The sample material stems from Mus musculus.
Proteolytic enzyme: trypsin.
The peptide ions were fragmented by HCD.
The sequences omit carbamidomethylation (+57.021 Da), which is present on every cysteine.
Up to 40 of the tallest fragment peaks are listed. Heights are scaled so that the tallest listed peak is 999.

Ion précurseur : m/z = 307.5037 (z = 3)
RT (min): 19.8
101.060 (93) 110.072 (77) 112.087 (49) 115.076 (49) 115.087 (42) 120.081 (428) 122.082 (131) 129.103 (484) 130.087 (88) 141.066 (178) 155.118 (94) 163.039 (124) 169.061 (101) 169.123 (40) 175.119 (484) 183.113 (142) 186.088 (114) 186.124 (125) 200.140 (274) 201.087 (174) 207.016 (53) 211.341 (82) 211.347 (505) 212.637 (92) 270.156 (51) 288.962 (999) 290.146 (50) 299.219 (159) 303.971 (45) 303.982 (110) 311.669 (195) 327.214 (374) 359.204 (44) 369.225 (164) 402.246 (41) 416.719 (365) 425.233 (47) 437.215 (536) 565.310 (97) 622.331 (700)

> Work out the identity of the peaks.
ion	m/z
imm. R-17	112.087
imm. F	120.081
b(2)-17	169.061
y(1)	175.119
b(2)	186.088
y(2)	290.146
y(5)^2+	311.669
y(6)-18^2+	359.204
y(7)-17^2+	416.719
y(7)^2+	425.233
y(3)	437.215
y(4)	565.310
y(5)	622.331

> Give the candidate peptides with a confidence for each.
ANIGKFDR (0.99)

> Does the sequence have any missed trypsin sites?
1 skipped, after K5.

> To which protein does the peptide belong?
Thiopurine S-methyltransferase (Tpmt, O55060), residues 136 to 143.

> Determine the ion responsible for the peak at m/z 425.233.
The signal at m/z 425.233 corresponds to y(7)^2+, namely the last 7 residues (NIGKFDR), charge 2+.

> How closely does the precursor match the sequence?
Calculated m/z: 307.5031; error: +1.8 ppm.